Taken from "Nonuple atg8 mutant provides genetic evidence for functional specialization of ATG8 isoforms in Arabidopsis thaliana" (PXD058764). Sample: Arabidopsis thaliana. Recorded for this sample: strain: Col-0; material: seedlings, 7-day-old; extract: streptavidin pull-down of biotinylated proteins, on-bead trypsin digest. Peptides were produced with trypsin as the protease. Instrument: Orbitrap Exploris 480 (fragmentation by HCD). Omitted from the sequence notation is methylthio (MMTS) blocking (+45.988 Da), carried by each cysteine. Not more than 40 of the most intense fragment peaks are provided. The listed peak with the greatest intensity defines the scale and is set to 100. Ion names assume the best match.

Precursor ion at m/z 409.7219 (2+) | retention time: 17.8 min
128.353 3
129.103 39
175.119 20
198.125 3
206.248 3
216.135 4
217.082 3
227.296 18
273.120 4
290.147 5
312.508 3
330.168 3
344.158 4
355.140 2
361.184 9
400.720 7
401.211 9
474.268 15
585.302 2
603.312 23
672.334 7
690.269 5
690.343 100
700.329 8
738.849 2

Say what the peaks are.
y1 175.119; y2 290.147; y4 474.268; y5 603.312; y6 690.343; b2 216.135; y2-NH3 273.120; y5-H2O 585.302; y6-H2O 672.334; b2-H2O 198.125; precursor-H2O^2 400.720; precursor-NH3^2 401.211; int SE 217.082

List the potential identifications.
KSEALDR 95%